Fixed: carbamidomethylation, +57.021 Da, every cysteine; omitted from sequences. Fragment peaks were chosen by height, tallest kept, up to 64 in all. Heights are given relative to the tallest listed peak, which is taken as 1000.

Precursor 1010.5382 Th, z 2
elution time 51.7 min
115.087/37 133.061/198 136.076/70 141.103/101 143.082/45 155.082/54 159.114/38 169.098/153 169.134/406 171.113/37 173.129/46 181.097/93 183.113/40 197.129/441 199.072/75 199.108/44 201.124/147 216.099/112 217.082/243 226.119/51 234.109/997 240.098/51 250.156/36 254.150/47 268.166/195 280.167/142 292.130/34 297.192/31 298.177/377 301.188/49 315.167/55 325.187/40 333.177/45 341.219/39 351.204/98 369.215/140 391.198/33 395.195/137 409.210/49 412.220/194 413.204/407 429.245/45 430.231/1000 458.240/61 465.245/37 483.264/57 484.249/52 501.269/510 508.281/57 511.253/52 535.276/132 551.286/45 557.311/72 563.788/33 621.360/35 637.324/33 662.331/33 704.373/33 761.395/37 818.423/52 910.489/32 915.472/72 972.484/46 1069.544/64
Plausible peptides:
  AAEPTVDLLGLDGPAVAPVTN (probable)
PTMs: none; Chemical formula: C89H146N22O31; Monoisotopic mass: 2019.0524 Da; Mass error: +4.7 ppm; Protein: Stromal membrane-associated protein 1 (SMAP1, Q8IYB5); Residues: 211-231; Protein's organism: Homo sapiens; Order taken from the database: E3-L9, G10-V16
Assigned peaks:
133.06,y1
234.11,y2
333.18,y3
430.23,y4
501.27,y5
143.08,b2
910.49,b9
216.10,y2-H2O
217.08,y2-NH3
315.17,y3-H2O
412.22,y4-H2O
413.20,y4-NH3
551.29,b6-H2O
115.09,a2
141.10,internal-PA-CO
155.08,internal-GP
169.10,internal-PA
169.13,internal-PV-CO
171.11,internal-LG
173.13,internal-TV-CO
181.10,internal-PT-H2O
183.11,internal-TV-H2O
197.13,internal-PV
199.11,internal-PT
201.12,internal-TV
226.12,internal-GPA
268.17,internal-PAV
280.17,internal-PTV-H2O
298.18,internal-PTV
325.19,internal-GPAV
369.22,internal-APVT

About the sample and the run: The sample was sourced from Homo sapiens. The data were collected using HCD fragmentation.